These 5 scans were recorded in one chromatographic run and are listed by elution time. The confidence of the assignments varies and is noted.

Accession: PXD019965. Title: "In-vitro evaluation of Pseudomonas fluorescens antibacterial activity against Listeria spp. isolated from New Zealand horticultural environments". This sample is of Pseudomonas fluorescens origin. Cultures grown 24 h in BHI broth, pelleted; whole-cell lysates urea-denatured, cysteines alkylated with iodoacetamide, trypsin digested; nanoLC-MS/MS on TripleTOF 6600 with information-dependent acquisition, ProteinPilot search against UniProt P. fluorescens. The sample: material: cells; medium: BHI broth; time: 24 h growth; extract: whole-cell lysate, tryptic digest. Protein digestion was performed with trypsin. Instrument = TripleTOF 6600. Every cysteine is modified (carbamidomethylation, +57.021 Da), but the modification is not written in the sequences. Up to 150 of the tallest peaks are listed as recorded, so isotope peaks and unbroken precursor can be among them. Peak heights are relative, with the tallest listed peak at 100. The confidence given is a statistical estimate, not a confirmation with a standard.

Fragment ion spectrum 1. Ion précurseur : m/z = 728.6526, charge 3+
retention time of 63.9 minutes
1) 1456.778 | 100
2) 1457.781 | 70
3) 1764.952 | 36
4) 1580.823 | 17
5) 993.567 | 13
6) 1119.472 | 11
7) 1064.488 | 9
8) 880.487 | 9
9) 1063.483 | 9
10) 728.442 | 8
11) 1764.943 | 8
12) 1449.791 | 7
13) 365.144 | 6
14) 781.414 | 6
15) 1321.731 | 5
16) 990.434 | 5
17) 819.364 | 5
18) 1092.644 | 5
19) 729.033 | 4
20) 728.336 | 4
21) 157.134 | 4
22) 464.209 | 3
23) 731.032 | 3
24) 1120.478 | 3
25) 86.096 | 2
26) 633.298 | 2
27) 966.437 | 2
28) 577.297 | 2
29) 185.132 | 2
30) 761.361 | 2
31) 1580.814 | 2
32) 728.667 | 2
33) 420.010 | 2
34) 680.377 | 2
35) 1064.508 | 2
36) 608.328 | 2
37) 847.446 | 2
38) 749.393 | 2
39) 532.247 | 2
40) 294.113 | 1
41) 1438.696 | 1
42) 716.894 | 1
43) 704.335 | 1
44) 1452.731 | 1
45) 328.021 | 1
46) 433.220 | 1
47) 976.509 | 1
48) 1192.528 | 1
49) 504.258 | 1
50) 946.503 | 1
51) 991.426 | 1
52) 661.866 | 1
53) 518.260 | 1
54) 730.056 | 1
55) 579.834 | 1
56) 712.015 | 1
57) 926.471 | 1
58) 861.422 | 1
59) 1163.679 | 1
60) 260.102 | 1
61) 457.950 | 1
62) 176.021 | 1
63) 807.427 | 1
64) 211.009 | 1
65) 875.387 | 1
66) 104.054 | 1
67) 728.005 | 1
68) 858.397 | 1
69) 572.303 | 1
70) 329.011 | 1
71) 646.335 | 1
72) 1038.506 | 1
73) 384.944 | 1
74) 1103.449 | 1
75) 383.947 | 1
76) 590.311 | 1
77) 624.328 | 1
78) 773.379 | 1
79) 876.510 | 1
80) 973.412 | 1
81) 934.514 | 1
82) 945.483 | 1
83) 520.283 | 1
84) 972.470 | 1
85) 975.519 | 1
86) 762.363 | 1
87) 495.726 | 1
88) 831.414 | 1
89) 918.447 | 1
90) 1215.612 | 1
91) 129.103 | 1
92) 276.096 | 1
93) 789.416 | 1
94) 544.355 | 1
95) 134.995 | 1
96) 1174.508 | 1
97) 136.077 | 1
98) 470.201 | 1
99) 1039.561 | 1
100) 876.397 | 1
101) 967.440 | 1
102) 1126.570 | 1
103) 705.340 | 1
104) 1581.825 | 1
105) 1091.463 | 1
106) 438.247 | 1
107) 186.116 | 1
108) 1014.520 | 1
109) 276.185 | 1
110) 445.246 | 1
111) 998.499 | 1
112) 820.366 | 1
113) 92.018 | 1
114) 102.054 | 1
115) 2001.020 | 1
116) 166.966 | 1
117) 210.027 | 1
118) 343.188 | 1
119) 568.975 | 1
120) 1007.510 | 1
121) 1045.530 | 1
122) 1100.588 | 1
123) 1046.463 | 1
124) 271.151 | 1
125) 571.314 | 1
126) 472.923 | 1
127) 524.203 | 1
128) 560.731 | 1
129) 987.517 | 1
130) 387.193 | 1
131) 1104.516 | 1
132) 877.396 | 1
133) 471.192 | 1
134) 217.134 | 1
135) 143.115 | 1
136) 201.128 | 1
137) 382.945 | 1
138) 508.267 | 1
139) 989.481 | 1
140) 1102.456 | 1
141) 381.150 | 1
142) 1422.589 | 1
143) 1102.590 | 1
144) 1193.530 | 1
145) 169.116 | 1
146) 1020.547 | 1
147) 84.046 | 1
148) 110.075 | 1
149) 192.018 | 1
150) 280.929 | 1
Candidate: RYDAEQNDEPFDWNQEK
Assignment confidence: 0.90
Matched intensity: 8%
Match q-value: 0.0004
Source protein: Dehydrogenase (RU10_25480, A0AAE2AQI5)
Taxon: Pseudomonas fluorescens
Labelled peaks:
* 84.046 = immonium E-18
* 102.054 = immonium E
* 129.103 = y1-18
* 136.077 = immonium Y
* 387.193 = y3-17
* 518.260 = y4
* 532.247 = y8^2+
* 704.335 = y5
* 705.340 = y5 iso1
* 819.364 = y6
* 820.366 = y6 iso1
* 966.437 = y7
* 967.440 = y7 iso1
* 1046.463 = y8-17
* 1063.483 = y8
* 1064.488 = y8 iso1
* 1103.449 = b9-18
* 1174.508 = y9-18
* 1192.528 = y9
* 1193.530 = y9 iso1

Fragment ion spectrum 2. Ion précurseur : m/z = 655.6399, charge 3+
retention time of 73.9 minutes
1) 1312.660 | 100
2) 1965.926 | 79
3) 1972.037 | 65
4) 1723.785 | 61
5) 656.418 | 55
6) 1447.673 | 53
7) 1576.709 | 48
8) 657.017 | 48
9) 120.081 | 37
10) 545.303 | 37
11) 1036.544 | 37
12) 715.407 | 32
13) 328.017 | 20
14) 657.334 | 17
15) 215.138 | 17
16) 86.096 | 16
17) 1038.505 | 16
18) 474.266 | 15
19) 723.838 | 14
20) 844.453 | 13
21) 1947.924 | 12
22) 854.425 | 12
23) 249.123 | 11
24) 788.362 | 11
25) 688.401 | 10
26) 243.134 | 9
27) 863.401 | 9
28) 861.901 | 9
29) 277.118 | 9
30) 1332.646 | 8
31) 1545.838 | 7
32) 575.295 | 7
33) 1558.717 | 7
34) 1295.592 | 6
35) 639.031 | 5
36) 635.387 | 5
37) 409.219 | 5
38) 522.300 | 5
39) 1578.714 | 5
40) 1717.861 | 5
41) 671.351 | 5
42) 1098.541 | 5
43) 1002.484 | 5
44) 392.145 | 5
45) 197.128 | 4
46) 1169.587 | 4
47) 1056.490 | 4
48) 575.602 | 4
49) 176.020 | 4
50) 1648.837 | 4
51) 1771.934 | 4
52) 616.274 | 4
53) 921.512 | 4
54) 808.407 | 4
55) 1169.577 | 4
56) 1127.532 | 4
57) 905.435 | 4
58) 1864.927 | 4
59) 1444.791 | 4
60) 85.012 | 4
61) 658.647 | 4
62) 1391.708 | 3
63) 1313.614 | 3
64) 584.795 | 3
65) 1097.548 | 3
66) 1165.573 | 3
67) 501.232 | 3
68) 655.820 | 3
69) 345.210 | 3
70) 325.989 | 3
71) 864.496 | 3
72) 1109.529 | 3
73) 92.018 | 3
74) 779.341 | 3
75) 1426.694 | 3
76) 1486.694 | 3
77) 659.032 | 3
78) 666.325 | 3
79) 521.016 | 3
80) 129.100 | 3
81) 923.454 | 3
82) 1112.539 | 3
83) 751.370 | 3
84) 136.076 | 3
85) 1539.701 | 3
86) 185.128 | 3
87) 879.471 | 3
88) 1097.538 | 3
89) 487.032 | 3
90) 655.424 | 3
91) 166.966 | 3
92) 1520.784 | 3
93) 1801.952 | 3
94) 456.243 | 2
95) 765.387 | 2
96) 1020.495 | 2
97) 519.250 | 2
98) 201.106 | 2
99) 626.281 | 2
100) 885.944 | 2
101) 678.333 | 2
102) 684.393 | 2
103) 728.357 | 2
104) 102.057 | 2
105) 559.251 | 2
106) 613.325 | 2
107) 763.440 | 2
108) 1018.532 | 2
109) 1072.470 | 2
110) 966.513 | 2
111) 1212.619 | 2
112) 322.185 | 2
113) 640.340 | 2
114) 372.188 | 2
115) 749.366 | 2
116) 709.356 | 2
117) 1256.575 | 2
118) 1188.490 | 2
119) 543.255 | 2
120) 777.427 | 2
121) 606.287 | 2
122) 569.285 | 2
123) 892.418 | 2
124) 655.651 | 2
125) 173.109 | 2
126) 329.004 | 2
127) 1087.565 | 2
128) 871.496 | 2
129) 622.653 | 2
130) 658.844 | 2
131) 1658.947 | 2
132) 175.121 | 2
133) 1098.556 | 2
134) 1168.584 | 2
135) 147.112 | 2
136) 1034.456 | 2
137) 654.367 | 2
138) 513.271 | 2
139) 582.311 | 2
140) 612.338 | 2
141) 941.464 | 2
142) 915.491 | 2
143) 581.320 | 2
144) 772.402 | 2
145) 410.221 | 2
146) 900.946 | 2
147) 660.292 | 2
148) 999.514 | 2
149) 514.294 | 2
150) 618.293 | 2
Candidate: ELFEDYAGGMRDGYTLK
Assignment confidence: 0.90
Matched intensity: 11%
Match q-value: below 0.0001
Labelled peaks:
* 86.096 = immonium L/I
* 120.081 = immonium F
* 136.076 = immonium Y
* 147.112 = y1
* 215.138 = a2
* 243.134 = b2
* 372.188 = b3-18
* 501.232 = b4-18
* 519.250 = b4
* 584.795 = y11^2+
* 626.281 = b11-18^2+
* 666.325 = y12^2+
* 723.838 = y13^2+
* 788.362 = y14^2+
* 861.901 = y15^2+
* 1097.538 = y10
* 1168.584 = y11

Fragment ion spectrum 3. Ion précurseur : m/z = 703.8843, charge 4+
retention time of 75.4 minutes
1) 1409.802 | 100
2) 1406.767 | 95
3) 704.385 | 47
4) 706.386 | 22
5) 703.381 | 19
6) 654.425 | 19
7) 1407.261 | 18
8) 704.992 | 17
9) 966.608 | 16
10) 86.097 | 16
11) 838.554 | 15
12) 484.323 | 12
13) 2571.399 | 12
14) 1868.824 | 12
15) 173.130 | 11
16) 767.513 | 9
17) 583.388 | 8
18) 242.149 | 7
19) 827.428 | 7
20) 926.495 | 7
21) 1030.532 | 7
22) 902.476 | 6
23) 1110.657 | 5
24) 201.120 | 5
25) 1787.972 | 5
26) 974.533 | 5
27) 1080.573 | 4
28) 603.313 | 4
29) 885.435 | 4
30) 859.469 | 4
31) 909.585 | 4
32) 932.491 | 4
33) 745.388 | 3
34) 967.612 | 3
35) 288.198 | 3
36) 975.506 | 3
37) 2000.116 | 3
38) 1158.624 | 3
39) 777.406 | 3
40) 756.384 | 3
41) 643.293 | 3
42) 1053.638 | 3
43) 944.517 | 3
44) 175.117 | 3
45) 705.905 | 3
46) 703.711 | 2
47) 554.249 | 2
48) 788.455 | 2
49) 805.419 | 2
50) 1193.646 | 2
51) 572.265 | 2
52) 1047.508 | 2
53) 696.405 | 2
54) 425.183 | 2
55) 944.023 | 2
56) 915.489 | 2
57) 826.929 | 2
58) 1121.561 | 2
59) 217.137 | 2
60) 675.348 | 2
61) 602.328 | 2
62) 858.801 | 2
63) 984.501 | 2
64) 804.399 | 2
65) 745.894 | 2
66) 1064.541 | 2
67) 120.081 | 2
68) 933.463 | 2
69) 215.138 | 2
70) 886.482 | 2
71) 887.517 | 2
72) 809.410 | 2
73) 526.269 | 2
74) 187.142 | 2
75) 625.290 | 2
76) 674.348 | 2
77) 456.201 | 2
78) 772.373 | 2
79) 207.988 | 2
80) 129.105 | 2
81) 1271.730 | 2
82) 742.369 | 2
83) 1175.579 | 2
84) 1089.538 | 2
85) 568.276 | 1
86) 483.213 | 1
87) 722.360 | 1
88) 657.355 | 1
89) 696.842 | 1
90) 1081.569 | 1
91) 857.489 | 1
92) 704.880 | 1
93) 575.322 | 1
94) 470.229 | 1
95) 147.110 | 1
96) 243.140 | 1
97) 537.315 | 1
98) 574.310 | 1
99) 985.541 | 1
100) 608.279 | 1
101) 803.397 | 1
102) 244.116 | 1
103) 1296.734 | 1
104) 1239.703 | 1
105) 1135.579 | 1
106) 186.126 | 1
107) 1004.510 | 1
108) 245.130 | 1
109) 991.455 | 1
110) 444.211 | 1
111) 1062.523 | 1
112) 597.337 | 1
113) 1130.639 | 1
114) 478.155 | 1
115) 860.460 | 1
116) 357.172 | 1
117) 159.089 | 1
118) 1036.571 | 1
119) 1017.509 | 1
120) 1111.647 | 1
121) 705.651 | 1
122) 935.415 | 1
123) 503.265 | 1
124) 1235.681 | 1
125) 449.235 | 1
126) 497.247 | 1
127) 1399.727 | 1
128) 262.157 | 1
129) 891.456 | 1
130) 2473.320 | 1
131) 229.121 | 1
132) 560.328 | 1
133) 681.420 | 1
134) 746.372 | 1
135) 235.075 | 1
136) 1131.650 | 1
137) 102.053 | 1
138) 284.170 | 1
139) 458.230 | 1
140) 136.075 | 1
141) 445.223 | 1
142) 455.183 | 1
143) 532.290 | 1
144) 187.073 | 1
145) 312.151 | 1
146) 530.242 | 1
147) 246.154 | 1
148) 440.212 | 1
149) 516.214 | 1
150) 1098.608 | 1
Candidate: IQVEGNTAIVTGTEKLKGAPVMATDLR
Assignment confidence: 0.99
Matched intensity: 28%
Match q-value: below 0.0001
Source protein: UDP-N-acetylglucosamine 1-carboxyvinyltransferase (murA, C3K8X4)
Taxon: Pseudomonas fluorescens
Labelled peaks:
* 86.097 = immonium L/I
* 175.117 = y1
* 242.149 = b2
* 288.198 = y2
* 575.322 = y5
* 742.369 = b7
* 805.419 = y7
* 885.435 = y8-17
* 902.476 = y8
* 926.495 = b9
* 944.023 = y18^2+
* 944.517 = y18^2+ iso1
* 1030.532 = y10
* 1158.624 = y11
* 1271.730 = y12
* 1406.767 = prec^2+
* 1407.261 = prec^2+ iso1
* 1787.972 = y17
* 2000.116 = y19
* 2571.399 = y25

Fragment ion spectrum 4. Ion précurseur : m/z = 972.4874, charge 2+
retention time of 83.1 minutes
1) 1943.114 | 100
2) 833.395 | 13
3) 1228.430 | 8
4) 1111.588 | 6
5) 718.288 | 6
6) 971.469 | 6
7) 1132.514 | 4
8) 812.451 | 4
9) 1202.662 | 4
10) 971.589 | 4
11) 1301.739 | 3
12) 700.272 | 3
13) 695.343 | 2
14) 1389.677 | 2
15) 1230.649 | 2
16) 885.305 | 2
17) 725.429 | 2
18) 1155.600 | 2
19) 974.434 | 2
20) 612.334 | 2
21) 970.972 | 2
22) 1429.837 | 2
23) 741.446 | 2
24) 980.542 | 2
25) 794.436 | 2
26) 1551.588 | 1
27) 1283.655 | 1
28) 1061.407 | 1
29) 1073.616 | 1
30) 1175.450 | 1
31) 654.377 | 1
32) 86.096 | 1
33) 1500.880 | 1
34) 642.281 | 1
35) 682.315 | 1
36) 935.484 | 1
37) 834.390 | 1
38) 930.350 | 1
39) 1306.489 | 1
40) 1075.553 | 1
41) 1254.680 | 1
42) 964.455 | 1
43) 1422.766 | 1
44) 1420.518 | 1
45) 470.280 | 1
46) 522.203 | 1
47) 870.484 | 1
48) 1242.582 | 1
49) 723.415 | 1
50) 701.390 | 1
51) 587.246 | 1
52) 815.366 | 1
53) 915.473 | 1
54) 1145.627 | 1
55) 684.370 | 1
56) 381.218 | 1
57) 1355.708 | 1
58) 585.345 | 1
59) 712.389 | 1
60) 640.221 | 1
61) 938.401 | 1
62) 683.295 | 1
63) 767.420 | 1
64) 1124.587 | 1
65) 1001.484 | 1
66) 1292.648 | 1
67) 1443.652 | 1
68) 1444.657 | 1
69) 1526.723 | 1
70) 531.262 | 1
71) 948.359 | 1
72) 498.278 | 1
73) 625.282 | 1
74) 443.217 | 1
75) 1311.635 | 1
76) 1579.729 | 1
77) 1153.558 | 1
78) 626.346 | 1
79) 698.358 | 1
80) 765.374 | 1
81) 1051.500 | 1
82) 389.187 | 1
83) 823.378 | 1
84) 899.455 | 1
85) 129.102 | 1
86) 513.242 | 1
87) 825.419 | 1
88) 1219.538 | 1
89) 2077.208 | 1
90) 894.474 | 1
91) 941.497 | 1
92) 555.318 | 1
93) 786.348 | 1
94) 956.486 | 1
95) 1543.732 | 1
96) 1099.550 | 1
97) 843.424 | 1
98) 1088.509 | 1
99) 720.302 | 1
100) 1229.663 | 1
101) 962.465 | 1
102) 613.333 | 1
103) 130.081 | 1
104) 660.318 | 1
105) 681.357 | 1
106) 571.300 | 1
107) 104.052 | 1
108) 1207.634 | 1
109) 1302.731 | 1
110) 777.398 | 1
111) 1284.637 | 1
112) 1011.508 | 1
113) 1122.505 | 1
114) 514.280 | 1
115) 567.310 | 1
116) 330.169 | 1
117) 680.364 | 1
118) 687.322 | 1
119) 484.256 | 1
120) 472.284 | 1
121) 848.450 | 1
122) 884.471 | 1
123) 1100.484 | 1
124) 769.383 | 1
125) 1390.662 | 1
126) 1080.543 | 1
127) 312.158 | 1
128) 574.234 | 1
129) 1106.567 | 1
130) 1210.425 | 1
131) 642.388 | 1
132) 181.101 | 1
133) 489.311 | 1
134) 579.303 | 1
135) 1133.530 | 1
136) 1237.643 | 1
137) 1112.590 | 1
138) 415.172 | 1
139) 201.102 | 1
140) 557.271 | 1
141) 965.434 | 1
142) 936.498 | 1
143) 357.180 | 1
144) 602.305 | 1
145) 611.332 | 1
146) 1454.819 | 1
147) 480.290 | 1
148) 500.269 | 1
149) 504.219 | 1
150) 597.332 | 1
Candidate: IVLQEAASPAMPTISVSDD
Assignment confidence: 0.90
Matched intensity: 14%
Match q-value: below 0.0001
Source protein: Iron-sulfur cluster carrier protein (apbC, A0A5E6MM59)
Taxon: Pseudomonas fluorescens
Labelled peaks:
* 86.096 = immonium L/I
* 104.052 = immonium M
* 522.203 = y5
* 654.377 = b6
* 725.429 = b7
* 794.436 = b8-18
* 812.451 = b8
* 815.366 = y8-18
* 833.395 = y8
* 980.542 = b10
* 1111.588 = b11
* 1112.590 = b11 iso1
* 1132.514 = y11
* 1219.538 = y12
* 1292.648 = b13-17
* 1422.766 = b14
Likely also present: LSELAKVEGDIVTVQTLK, 2+, precursor 972.06. Ions: b7 741.446, y10 1073.616, y11 1202.662, y12 1301.739, b14 1454.819

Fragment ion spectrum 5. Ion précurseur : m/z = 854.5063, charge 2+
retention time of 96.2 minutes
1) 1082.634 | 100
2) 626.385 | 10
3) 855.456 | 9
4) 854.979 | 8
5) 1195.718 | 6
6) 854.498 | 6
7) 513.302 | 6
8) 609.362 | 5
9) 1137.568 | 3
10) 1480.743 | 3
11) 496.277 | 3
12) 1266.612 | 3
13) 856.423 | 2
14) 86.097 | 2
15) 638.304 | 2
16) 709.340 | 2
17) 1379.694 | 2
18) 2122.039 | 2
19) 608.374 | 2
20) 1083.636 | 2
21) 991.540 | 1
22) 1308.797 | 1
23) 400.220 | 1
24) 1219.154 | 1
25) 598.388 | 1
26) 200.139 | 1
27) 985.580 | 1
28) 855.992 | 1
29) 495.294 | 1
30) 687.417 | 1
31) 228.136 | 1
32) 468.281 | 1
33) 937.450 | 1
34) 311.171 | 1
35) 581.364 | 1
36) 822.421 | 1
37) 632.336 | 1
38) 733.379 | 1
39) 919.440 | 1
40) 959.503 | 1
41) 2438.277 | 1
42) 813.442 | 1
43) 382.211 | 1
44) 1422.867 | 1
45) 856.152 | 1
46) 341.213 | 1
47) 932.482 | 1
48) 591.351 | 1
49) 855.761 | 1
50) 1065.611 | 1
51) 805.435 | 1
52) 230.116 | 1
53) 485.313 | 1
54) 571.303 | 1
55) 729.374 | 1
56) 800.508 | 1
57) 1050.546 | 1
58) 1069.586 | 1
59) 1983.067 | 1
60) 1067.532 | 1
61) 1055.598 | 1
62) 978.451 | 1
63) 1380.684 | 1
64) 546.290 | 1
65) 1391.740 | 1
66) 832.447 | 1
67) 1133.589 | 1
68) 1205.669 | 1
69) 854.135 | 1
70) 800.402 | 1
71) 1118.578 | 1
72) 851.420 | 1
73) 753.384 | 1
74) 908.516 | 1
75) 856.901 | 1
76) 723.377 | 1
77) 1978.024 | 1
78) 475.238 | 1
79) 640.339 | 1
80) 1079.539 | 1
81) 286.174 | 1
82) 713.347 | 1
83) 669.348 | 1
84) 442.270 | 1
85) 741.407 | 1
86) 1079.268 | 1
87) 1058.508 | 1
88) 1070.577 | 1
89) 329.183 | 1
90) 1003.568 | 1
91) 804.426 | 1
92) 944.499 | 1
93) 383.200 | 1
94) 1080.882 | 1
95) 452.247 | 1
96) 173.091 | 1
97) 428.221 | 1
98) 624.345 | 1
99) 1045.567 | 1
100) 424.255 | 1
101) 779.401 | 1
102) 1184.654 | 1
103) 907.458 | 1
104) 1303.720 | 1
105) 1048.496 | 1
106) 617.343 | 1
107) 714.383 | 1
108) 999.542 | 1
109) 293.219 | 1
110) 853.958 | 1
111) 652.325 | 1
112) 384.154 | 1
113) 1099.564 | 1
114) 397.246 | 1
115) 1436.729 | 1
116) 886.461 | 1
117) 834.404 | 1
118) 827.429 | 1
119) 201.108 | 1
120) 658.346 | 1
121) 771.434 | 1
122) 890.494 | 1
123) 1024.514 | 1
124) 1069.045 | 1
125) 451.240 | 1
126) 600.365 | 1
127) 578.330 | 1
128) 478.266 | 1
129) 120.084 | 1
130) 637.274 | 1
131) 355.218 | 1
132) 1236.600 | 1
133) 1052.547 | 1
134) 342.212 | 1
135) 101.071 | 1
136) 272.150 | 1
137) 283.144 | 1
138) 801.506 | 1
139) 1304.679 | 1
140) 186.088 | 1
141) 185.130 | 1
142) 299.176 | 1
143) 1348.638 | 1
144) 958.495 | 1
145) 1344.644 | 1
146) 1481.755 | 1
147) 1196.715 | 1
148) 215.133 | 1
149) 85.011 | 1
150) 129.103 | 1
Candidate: TALNLIPGQLSLAQLR
Assignment confidence: 0.60
Labelled peaks:
* 86.097 = immonium L/I
* 101.071 = immonium Q
* 173.091 = b2
* 185.130 = AL internal
* 186.088 = GQ internal
* 200.139 = LN-28 internal
* 228.136 = LN internal
* 286.174 = b3
* 311.171 = QLS-18 internal
* 329.183 = QLS internal
* 382.211 = b4-18
* 400.220 = b4
* 495.294 = b5-18
* 496.277 = b5-17
* 513.302 = b5
* 598.388 = a6
* 608.374 = b6-18
* 609.362 = b6-17
* 626.385 = b6
* 687.417 = y6
* 800.508 = y7
* 801.506 = y7 iso1
* 908.516 = b9
* 985.580 = y9
* 1065.611 = y10-17
* 1082.634 = y10
* 1083.636 = y10 iso1
* 1195.718 = y11
* 1196.715 = y11 iso1
* 1308.797 = y12